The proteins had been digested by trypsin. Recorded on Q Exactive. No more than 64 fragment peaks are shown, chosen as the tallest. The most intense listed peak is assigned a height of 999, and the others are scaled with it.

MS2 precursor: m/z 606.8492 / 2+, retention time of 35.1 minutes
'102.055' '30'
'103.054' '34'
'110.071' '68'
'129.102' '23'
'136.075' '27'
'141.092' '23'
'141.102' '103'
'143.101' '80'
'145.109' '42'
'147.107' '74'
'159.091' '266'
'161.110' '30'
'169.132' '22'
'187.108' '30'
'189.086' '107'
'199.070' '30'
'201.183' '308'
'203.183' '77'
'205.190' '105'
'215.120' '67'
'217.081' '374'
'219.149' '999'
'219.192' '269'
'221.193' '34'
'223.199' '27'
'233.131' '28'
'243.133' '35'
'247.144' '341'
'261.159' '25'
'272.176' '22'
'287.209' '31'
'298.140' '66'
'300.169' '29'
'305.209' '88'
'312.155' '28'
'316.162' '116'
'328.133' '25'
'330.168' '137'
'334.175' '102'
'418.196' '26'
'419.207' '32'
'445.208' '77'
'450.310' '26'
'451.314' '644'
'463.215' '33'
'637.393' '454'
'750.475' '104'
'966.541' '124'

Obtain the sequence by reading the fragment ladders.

A precursor at m/z 606.8492 with charge 2+ means a neutral mass of 1211.684 Da.

Starting from water plus a proton (19.018), the y series reads from the C-terminus:
y1 451.314: +432.296 = K(+304.21)
y2 637.393: +186.079 = W
y3 750.475: +113.082 = L/I
y5 966.541: +216.066 = a gap, perhaps D + T, or E + S
Remainder from the last y ion to MH+: 246.15 = a gap, perhaps F + V

b ladder (N-terminus first), start = proton (1.007):
b2 247.144: +246.137 = a gap, perhaps F + V
b3 334.175: +87.031 = S
b4 463.215: +129.040 = E
Between the last b ion and the whole peptide (MH+ - H2O): 731.47 = a gap, left open

Together the steps give (246.137 Da)SELWK[iTRAQ8plex], with each open stretch written as its mass. L is written for L/I.

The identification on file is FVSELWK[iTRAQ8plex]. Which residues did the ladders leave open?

246.137 Da is FV, whose residues add up to 246.137.
Its calculated mass is 1211.686 Da, and the precursor gives 1211.684.

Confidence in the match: good, 95%
Explained peaks: {"y1": 451.31, "y2": 637.39, "y3": 750.48, "y5": 966.54, "b2": 247.14, "b3": 334.18, "b4": 463.22, "b3-18": 316.16, "b4-18": 445.21, "a2": 219.15, "internal VS": 187.11, "internal SE-28": 189.09, "internal SE-18": 199.07, "internal SE": 217.08, "internal EL": 243.13, "internal LW-28": 272.18, "internal LW": 300.17, "imm(E)": 102.06, "imm(W)": 159.09, "intact tag": 305.21}